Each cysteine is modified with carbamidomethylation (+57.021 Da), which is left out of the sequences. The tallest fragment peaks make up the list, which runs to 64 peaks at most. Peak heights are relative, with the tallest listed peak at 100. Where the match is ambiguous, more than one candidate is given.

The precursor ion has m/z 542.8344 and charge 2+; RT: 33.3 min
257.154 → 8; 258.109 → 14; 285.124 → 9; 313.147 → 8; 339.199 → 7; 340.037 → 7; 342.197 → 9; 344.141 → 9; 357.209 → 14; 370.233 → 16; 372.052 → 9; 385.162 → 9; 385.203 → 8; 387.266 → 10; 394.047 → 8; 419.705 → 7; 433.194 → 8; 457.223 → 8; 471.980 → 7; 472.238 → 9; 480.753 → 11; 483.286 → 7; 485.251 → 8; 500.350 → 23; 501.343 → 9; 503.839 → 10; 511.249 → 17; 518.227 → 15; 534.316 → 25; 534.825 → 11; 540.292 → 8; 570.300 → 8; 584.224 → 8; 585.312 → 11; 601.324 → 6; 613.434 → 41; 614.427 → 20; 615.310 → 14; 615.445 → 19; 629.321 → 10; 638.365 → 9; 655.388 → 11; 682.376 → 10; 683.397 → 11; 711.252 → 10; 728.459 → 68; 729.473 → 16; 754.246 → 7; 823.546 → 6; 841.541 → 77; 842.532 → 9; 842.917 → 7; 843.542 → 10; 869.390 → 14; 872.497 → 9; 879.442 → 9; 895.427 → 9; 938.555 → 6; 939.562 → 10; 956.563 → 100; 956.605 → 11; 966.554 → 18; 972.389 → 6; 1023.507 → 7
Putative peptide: KDIDILIVR, 99%
PTMs: none | Elemental formula: C49H89N13O14 | Backbone bonds with an ion: 6 of 8 | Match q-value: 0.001 | Precursor neutral mass: 1083.654 Da | Specificity: one end was not made by the enzyme
Peak labels: 339.199 b3-H2O, 342.197 int. IDI, 344.141 int. DID, 357.209 b3, 387.266 y3, 457.223 int. DIDI, 472.238 b4, 500.350 y4, 534.316 precursor-NH3 2+, 613.434 y5, 728.459 y6, 841.541 y7, 938.555 y8-H2O, 956.563 y8

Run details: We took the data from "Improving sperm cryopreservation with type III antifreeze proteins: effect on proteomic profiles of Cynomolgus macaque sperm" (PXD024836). Conditions of this sample: organism: Macaca fascicularis; material: sperm. Digestion enzyme: trypsin. Spectra from timsTOF Pro.